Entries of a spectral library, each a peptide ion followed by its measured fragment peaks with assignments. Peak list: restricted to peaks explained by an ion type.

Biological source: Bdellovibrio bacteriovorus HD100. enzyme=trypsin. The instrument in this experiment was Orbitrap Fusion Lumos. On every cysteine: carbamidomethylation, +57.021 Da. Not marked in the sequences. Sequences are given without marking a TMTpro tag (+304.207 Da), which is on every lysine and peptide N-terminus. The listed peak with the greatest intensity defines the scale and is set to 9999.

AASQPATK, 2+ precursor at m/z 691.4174
1006.591 ... 1200 y7
935.547 ... 837 y6
830.470 ... 1124 b6
720.457 ... 9999 y4
662.377 ... 4868 b4
644.367 ... 858 b4-H2O
634.387 ... 1353 a4
552.367 ... 2105 y2
534.320 ... 1673 b3
451.320 ... 2168 y1
447.288 ... 2807 b2
376.252 ... 3169 b1
305.214 ... 1235 intact tag
Conf.: firm, 99%

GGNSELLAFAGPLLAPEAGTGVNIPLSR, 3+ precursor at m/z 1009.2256
1761.989 ... 1105 y18
1704.956 ... 1043 y17
1531.842 ... 368 b13
1494.821 ... 773 y15
1381.738 ... 3672 y14
1321.705 ... 2424 b11
1310.701 ... 9999 y13
1293.678 ... 457 y13-NH3
1292.693 ... 342 y13-H2O
1264.681 ... 2318 b10
1213.656 ... 347 y12
1193.646 ... 1582 b9
1084.606 ... 1511 y11
1046.580 ... 4030 b8
1013.565 ... 1223 y10
975.540 ... 2929 b7
956.549 ... 332 y9
862.456 ... 4563 b6
855.503 ... 469 y8
844.443 ... 309 b6-H2O
749.373 ... 3064 b5
699.414 ... 500 y6
655.856 ... 703 y13 2+
620.330 ... 474 b4
585.370 ... 352 y5
533.302 ... 388 b3
472.287 ... 2790 y4
455.260 ... 310 y4-NH3
395.263 ... 487 PLLA internal
324.227 ... 648 PLL internal
298.138 ... 328 APE internal
276.134 ... 299 FAG internal
268.165 ... 419 GPL internal
226.118 ... 339 AGP internal
211.143 ... 843 PL internal
183.149 ... 923 PL-CO internal
155.081 ... 310 GP internal
Conf.: firm, 99%

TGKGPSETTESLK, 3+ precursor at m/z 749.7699
1352.723 ... 2616 y10
1295.707 ... 1640 y9
1111.615 ... 1155 y7
982.576 ... 2657 y6
921.519 ... 2191 y12 2+
895.584 ... 1243 b3
881.527 ... 2082 y5
842.956 ... 2826 b11 2+ iso1
842.456 ... 2376 b11 2+
833.451 ... 1608 b11-H2O 2+
798.941 ... 2963 b10 2+
743.766 ... 3096 precursor-H2O 3+
683.896 ... 988 b8 2+
651.436 ... 4885 y3
633.873 ... 3776 b7 2+ iso1
633.371 ... 2549 b7 2+
568.849 ... 1439 b6 2+
564.403 ... 2571 y2
546.392 ... 1373 y2-H2O
476.807 ... 2149 b4 2+
451.320 ... 9999 y1
448.296 ... 1018 b3 2+
406.261 ... 3678 b1
305.214 ... 4175 intact tag
Conf.: firm, 99%